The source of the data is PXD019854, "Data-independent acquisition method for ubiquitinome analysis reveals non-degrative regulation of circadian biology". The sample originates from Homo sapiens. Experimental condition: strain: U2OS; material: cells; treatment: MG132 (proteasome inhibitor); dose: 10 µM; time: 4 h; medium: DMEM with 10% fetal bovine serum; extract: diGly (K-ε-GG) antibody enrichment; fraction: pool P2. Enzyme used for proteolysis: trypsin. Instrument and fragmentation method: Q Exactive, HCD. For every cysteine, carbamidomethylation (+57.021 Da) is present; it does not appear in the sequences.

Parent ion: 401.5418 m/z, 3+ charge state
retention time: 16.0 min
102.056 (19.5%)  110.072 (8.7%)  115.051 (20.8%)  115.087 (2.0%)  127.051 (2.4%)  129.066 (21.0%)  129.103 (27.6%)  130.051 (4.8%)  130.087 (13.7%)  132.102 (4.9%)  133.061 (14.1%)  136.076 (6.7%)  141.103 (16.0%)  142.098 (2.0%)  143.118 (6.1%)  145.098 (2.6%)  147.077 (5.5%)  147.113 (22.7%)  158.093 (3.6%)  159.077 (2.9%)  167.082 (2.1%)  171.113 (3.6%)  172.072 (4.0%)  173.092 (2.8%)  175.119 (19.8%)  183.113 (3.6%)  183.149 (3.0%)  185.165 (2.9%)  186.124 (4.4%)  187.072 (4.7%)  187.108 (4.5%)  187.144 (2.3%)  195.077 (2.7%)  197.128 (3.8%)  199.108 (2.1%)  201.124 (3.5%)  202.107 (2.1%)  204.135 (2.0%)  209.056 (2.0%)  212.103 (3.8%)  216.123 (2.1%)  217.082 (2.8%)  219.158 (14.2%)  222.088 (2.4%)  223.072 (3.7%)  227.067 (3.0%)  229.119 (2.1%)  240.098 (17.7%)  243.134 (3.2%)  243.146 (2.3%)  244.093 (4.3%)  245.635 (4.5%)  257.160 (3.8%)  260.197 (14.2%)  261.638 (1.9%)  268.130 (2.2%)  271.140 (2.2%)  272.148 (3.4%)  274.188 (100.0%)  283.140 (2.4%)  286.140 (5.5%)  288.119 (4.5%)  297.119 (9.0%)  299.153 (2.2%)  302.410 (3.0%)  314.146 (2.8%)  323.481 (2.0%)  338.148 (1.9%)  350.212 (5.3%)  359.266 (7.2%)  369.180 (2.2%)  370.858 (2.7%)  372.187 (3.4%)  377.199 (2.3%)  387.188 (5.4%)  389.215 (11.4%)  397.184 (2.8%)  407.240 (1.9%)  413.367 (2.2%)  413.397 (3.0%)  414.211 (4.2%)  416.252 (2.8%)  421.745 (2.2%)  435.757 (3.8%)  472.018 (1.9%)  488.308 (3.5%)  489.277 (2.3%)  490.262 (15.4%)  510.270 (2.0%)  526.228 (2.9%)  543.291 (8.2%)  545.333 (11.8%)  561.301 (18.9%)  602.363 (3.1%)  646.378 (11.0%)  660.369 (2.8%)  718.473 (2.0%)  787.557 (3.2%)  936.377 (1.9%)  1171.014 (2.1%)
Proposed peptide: NGK[+114.0429]EVATDVR (high)
Mods: a diglycine remnant of ubiquitin on K3; Molecular formula: C48H83N17O19; Precursor mass error: -1.3 ppm; Bond coverage: 8 of 9; Organism: Homo sapiens; Measured neutral mass: 1201.604 Da
Annotation: Imm-E = 102.056, y1-NH3 = 158.093, b2 = 172.072, y1 = 175.119, y4++ = 245.635, y2-NH3 = 257.160, y5-H2O++ = 272.148, y2 = 274.188, internal-ATD = 288.119, y3-NH3 = 372.187, internal-VATD = 387.188, y3 = 389.215, b3-NH3 = 397.184, b3 = 414.211, y4 = 490.262, b4-NH3 = 526.228, y5-H2O = 543.291, y5 = 561.301, y6 = 660.369